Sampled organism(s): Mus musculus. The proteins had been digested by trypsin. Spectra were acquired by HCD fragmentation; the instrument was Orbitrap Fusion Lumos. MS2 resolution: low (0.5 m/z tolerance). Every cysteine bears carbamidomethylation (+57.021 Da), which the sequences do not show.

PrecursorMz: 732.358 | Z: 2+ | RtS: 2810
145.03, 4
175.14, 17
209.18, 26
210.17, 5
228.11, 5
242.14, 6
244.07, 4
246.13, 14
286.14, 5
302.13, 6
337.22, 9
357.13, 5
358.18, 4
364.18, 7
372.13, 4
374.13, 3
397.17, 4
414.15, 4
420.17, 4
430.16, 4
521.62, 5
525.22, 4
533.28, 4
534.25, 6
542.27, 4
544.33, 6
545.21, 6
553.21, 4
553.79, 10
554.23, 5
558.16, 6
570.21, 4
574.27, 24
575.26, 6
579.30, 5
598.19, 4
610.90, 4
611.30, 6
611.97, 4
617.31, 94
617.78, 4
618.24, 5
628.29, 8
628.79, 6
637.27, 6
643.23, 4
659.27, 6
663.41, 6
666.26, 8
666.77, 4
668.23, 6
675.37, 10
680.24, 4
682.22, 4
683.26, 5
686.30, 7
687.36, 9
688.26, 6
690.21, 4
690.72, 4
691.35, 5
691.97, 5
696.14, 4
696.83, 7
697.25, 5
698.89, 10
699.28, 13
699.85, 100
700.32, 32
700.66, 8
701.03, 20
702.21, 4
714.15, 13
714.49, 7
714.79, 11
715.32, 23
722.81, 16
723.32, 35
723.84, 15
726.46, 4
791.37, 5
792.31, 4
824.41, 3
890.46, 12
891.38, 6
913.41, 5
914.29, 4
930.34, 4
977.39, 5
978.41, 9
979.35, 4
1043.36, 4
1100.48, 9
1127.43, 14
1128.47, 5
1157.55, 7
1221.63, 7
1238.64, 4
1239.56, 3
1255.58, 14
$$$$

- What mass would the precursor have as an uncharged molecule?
  It is 1462.701 Da, since (m/z − 1.00728) × 2 gives that value.

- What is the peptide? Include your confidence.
  AHQSESHLPIGCK
Conf.: 0.99
Alternatives: nothing close

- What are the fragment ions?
  209.18 is b2, 337.22 is b3, 364.18 is y3, 525.22 is a5, 553.21 is b5, 574.27 is y5, 575.26 is y5 iso1, 687.36 is y6, 723.32 is precursor-H2O++, 824.41 is y7, 890.46 is b8, 891.38 is b8 iso1, 1100.48 is b10, 1127.43 is y10, 1128.47 is y10 iso1, 1157.55 is b11, 1238.64 is y11-NH3, 1239.56 is y11-NH3 iso1, 1255.58 is y11

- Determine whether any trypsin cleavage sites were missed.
  None.